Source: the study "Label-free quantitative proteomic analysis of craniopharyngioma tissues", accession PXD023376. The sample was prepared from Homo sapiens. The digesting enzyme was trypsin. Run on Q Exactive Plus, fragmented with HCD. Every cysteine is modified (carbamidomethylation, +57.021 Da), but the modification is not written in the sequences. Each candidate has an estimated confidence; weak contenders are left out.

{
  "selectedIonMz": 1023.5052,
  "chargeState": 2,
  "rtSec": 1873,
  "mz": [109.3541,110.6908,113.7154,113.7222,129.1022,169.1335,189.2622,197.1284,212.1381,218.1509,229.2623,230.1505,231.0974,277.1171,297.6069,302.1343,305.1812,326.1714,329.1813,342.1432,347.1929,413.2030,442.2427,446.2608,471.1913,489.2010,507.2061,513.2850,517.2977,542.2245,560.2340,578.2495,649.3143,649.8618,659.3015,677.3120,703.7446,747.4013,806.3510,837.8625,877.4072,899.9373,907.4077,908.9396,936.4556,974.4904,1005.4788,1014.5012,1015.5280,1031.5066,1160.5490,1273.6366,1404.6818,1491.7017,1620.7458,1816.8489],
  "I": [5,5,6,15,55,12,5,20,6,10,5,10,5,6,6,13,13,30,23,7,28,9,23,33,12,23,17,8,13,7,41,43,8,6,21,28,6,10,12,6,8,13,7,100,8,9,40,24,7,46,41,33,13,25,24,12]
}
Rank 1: TKPVESMLEGTGTTTAHGTK (high, 90%)
PTMs: none
Theoretical neutral mass: 2045.0099 Da
Precursor mass error: -6.9 ppm
Backbone bonds with an ion: 12 of 19
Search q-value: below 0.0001
Source protein: Solute carrier family 7 member 14 (SLC7A14, Q8TBB6)
Residues: 29-48
Precursor neutral mass: 2044.996 Da
Fragment annotation: 129.1022 -> y1-18, 212.1381 -> b2-18, 230.1505 -> b2, 305.1812 -> y3, 326.1714 -> internal PVE, 413.2030 -> internal PVES, 442.2427 -> y4, 513.2850 -> y5, 899.9373 -> b18(2+), 908.9396 -> y18(2+), 974.4904 -> y10, 1014.5012 -> parent-18(2+), 1015.5280 -> b9, 1031.5066 -> y11, 1160.5490 -> y12, 1273.6366 -> y13, 1404.6818 -> y14, 1491.7017 -> y15, 1620.7458 -> y16, 1816.8489 -> y18